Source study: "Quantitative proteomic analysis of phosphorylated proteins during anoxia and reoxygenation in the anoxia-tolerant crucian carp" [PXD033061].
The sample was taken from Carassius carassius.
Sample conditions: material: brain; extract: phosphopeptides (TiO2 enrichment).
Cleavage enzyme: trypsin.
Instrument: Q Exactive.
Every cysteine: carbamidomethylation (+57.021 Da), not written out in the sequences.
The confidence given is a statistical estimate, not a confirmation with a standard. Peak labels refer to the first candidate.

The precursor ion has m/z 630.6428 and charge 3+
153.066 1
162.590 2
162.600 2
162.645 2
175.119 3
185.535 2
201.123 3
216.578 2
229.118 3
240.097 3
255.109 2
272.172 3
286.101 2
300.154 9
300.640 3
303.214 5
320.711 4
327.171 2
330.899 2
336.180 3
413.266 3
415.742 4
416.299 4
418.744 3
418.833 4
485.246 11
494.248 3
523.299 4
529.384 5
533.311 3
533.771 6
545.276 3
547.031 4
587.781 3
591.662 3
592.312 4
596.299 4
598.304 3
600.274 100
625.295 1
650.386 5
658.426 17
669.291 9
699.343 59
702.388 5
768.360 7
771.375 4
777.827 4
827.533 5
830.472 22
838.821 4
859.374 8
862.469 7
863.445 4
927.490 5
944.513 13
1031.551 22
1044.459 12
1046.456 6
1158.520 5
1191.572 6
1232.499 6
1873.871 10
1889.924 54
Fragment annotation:
m/z 303.214: y2
m/z 416.299: y3
m/z 529.384: y4
m/z 658.426: y5
m/z 830.472: y7
m/z 415.742: y7(2+)
m/z 944.513: y8
m/z 1031.551: y9
m/z 1191.572: y10
m/z 596.299: y10(2+)
m/z 485.246: b4
m/z 600.274: b5
m/z 300.640: b5(2+)
m/z 699.343: b6
m/z 859.374: b7
m/z 1232.499: b11
m/z 320.711: y5-H2O(2+)
m/z 927.490: y8-NH3
m/z 587.781: y10-NH3(2+)
m/z 255.109: b2-NH3
m/z 1889.924: precursor
Best hit: DRVNDVCSNGDELIRK (99%)
Mods: only the fixed ones | Formula: C75H128N26O29S | Calculated mass: 1888.9061 Da | Explained intensity: 67% | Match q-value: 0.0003